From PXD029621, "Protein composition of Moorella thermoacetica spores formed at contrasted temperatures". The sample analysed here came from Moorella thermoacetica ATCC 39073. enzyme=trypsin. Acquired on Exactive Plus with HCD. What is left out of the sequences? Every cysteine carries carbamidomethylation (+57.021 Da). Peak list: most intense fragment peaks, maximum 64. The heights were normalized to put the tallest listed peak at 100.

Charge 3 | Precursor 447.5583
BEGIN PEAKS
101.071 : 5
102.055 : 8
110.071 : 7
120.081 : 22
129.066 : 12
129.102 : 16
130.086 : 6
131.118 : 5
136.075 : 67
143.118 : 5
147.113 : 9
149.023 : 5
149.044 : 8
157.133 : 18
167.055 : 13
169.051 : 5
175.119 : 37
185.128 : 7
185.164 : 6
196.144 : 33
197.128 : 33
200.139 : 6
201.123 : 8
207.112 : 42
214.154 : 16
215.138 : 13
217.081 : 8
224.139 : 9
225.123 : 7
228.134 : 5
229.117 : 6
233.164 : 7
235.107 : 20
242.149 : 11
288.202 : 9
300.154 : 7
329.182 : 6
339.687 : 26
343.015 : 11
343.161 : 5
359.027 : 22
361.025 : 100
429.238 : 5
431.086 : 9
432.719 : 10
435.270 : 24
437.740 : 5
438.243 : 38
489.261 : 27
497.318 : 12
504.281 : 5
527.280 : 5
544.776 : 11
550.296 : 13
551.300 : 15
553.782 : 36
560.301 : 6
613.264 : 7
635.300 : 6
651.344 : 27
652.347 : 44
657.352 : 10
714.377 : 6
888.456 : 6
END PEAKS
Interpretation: AYEIADAFRER, probability 99%
Calculated monoisotopic mass: 1339.6521 Da | Error: +0.7 ppm | Backbone bonds with an ion: 5 of 10
Peak assignments: 175.119 y1; 339.687 y5++; 432.719 y7++; 489.261 y8++; 553.782 y9++; 235.107 b2; 544.776 y9-H2O++; 207.112 a2; 300.154 internal-IAD; 102.055 imm E; 120.081 imm F; 136.075 imm Y